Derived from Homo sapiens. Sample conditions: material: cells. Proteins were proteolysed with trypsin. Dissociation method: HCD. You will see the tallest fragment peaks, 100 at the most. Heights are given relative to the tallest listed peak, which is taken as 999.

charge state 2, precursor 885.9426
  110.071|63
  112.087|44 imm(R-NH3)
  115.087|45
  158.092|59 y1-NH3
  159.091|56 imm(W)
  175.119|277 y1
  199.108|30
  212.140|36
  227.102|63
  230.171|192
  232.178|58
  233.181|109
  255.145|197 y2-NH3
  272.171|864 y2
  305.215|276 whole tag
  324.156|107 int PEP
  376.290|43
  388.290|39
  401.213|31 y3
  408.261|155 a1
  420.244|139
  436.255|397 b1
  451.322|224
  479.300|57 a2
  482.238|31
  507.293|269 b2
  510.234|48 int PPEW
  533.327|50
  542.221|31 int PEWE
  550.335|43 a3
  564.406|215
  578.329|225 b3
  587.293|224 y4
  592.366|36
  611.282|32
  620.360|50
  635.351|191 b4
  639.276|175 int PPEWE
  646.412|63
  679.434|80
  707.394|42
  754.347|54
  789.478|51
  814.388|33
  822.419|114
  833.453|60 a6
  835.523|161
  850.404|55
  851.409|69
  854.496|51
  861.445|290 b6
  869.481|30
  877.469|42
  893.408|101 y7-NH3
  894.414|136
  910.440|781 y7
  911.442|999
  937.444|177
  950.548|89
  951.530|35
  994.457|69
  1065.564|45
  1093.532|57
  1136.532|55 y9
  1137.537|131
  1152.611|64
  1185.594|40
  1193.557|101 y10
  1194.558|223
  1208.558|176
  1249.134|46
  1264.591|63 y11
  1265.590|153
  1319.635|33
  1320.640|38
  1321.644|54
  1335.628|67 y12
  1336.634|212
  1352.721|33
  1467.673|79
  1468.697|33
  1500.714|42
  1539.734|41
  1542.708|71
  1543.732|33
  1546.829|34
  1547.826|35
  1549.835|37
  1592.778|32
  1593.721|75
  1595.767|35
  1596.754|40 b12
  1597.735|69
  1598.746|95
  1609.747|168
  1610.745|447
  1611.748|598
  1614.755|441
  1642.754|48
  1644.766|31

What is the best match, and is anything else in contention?
[+304.2071]-MAAGPEPPEWEPR (very strong, 99%)
Likely co-fragmented peptide: [+304.2071]-DSLSDDGVDLK[+304.2071]/2 at m/z 886.49, with y1 at 451.322, y2 at 564.406, b3 at 620.360, y3 at 679.434, b5 at 822.419, y5 at 835.523, b6 at 937.444, y6 at 950.548, b7 at 994.457, b8 at 1093.532, y8 at 1152.611, b9 at 1208.558, b10 at 1321.644, y10 at 1352.721